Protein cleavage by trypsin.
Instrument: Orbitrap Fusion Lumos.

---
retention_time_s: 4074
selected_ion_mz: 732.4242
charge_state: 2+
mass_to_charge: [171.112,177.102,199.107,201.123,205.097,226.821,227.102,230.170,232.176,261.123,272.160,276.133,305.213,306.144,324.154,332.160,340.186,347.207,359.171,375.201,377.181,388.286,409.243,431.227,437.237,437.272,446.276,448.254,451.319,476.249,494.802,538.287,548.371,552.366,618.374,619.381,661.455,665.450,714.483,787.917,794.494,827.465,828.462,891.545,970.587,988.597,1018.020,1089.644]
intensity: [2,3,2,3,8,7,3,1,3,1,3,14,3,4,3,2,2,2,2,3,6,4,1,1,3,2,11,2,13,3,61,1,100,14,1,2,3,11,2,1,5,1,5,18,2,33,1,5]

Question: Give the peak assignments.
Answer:
- y1, 451.32
- y2, 552.37
- y3, 665.45
- y4, 794.49
- y5, 891.55
- y5++, 446.28
- y6, 988.60
- y6++, 494.80
- y7, 1089.64
- b2, 205.10
- b3, 276.13
- b4, 375.20
- b5, 476.25
- y5-H2O++, 437.27
- y6-H2O, 970.59
- a2, 177.10
- a4, 347.21
- a5, 448.25
- internal AV, 171.11
- internal TP, 199.11
- internal VT, 201.12
- internal PE, 227.10
- internal AVT, 272.16
- internal PPE-H2O, 306.14
- internal PPE, 324.15
- internal PEL, 340.19
- internal PPEL, 437.24
- internal PPELT, 538.29
- whole tag, 305.21

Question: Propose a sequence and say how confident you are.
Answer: GFAVTPPELTK[TMTpro] (confidence 0.99)